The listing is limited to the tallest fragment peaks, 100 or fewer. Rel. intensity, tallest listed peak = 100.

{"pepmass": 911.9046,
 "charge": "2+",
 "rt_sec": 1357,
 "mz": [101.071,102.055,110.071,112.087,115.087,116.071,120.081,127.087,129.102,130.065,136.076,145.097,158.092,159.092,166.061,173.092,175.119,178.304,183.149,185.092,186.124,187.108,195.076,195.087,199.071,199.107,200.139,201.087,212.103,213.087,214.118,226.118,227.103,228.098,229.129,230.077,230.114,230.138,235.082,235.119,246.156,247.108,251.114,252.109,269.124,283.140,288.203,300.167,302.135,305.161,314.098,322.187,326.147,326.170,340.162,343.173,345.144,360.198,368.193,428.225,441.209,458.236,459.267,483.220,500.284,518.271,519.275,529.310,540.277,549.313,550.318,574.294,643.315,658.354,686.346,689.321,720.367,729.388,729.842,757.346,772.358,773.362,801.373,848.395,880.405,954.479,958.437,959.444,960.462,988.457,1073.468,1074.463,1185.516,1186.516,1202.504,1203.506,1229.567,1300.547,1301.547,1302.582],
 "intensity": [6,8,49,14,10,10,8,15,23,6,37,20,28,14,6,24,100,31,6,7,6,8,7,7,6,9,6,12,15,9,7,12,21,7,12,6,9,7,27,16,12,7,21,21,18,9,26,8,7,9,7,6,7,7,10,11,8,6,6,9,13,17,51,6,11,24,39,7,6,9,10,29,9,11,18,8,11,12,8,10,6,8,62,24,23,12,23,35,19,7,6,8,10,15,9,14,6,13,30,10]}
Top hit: TAERVEDWM(ox)DDVNAR (prob. 99%)
Explained intensity: 37%
Bond coverage: 11 of 14
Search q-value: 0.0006
Protein: Pyruvate kinase (O3P69_019659, A0AAW0SXD5)
Position in protein: 459-473
Protein's organism: Scylla paramamosain
Neutral mass: 1821.795 Da
Order not shown by the fragments: T1-A2, V5-E6, W8-M9
Ion assignments: immonium E at 102.06, immonium R-NH3 at 112.09, a2 at 145.10, y1-NH3 at 158.09, immonium W at 159.09, b2 at 173.09, y1 at 175.12, y2-NH3 at 229.13, y2 at 246.16, b3 at 302.14, y3-NH3 at 343.17, y3 at 360.20, b4-NH3 at 441.21, b4 at 458.24, y4 at 459.27, b5-NH3 at 540.28, y5 at 574.29, a6 at 658.35, b6 at 686.35, y6 at 689.32, y7-CH4SO at 772.36, b7 at 801.37, y8-CH4SO at 958.44, y9-CH4SO at 1073.47, y9-CH4SO 13C at 1074.46, b10-CH4SO at 1185.52, y10-CH4SO at 1202.50, b11-CH4SO at 1300.55

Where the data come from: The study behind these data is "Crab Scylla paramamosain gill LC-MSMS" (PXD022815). The sample material stems from Scylla paramamosain. The protease here was trypsin. For these measurements the instrument was Orbitrap Fusion Lumos and fragmentation was done by HCD.